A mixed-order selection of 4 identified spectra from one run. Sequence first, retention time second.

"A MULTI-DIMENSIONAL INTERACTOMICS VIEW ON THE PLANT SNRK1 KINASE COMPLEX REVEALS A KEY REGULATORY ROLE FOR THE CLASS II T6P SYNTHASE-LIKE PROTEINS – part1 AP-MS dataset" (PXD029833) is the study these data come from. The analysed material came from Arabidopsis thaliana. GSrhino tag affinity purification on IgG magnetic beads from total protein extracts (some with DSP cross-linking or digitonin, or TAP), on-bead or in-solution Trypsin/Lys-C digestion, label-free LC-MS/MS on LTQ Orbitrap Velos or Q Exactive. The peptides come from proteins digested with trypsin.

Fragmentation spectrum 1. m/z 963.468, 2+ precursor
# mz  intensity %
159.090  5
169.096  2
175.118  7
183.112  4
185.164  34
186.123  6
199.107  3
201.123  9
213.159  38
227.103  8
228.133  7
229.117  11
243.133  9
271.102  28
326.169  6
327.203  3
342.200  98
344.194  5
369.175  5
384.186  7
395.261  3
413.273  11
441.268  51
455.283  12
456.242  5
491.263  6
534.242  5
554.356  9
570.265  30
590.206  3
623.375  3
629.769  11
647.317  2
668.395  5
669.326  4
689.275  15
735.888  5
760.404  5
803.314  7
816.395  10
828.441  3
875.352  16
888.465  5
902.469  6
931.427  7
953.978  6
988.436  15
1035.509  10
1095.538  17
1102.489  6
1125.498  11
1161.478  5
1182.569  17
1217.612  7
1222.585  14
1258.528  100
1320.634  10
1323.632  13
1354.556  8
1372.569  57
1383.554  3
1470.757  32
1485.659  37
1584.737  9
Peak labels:
  271.102 y2
  384.186 y3
  570.265 y4
  669.326 y5
  816.395 y6
  931.427 y7
  1161.478 y9
  1258.528 y10
  629.769 y10^2+
  1372.569 y11
  1485.659 y12
  1584.737 y13
  213.159 b2
  342.200 b3
  441.268 b4
  554.356 b5
  668.395 b6
  1354.556 y11-H2O
  185.164 a2
  413.273 a4
  201.123 int. EV-CO
  228.133 int. IN
  229.117 int. EV
  243.133 int. IE
  327.203 int. VIN
  455.283 int. IEVI
  456.242 int. EVIN
  590.206 int. PDDDF
  689.275 int. PDDDFV
  159.090 imm(W)
Potential peptides: {"VIEVINPDDDFVWIHD": "99%"}
Retention time: 35.6 min

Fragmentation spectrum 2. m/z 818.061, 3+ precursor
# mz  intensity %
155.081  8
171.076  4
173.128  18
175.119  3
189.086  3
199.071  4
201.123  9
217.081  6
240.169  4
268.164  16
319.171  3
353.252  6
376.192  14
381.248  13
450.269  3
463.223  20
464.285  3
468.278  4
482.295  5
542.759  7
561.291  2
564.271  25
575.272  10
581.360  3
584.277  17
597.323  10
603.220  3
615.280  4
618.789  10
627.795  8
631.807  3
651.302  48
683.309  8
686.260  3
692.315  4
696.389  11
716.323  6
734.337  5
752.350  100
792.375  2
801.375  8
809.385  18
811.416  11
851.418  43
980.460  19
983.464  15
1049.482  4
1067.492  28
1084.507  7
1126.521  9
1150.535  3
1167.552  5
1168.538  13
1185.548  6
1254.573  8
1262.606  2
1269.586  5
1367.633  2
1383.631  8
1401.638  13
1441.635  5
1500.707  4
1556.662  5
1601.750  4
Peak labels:
  175.119 y1
  319.171 y3
  376.192 y4
  463.223 y5
  564.271 y6
  651.302 y7
  752.350 y8
  851.418 y9
  980.460 y10
  1067.492 y11
  1168.538 y12
  1269.586 y13
  1441.635 y15
  1556.662 y16
  1049.482 y21^2+
  1126.521 y23^2+
  201.123 b2
  468.278 b5
  581.360 b6
  1601.750 b16
  734.337 y8-H2O
  1150.535 y12-H2O
  1167.552 y24-NH3^2+
  450.269 b5-H2O
  173.128 a2
  155.081 int. PG
  171.076 int. TS-H2O
  189.086 int. TS
  199.071 int. TD-H2O
  217.081 int. TD
  268.164 int. PGI
  381.248 int. PGII
  482.295 int. PGIIT
  597.323 int. PGIITD
Potential peptides: {"TVPGIITDVDGDTTSEVTSTSGGSR": "98%"}
Retention time: 31.4 min

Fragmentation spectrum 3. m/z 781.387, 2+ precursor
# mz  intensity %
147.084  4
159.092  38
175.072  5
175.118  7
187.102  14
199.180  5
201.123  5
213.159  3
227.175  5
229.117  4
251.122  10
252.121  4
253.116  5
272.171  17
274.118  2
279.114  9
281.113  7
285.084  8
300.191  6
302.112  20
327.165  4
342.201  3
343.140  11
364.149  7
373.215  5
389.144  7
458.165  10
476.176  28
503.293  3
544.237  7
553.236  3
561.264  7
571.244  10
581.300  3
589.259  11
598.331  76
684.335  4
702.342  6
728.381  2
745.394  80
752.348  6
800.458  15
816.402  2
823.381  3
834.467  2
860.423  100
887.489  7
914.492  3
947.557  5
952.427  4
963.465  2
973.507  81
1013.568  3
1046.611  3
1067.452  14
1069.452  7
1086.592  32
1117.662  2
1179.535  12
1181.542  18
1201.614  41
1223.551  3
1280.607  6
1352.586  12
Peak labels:
  175.118 y1
  272.171 y2
  373.215 y3
  598.331 y5
  745.394 y6
  860.423 y7
  973.507 y8
  1086.592 y9
  1201.614 y10
  175.072 b2
  476.176 b4
  589.259 b5
  702.342 b6
  581.300 y5-NH3
  343.140 b3-H2O
  458.165 b4-H2O
  571.244 b5-H2O
  684.335 b6-H2O
  561.264 a5
  199.180 int. LL-CO
  201.123 int. DL-CO
  227.175 int. LL
  229.117 int. DL
  274.118 int. SW
  302.112 int. WD
  327.165 int. PQT
  342.201 int. DLL
  389.144 int. SWD
  159.092 imm(W)
Potential peptides: {"SSWDLLDFPQTPR": "99%"}
Retention time: 34.9 min

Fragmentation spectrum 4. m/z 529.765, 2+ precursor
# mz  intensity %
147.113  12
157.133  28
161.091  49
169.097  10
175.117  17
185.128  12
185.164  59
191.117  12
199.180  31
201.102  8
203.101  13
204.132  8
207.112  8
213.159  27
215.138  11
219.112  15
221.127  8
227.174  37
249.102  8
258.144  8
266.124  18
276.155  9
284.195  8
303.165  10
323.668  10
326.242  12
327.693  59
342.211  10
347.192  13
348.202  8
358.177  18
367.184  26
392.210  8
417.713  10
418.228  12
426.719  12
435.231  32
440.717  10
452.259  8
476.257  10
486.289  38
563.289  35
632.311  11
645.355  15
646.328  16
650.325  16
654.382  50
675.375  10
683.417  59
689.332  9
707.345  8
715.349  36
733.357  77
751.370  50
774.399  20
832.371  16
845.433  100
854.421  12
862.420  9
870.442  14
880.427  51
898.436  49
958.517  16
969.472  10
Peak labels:
  161.091 y2
  435.231 b4
  563.289 b5
  650.325 b6
  751.370 b7
  898.436 b8
  969.472 b9
  632.311 b6-H2O
  733.357 b7-H2O
  367.184 b7-H2O^2+
  880.427 b8-H2O
  440.717 b8-H2O^2+
  870.442 a8
  348.202 int. PLH
  476.257 int. PLHQ
Potential peptides: {"SPLHQSTFAA": "99%"}
Retention time: 26.4 min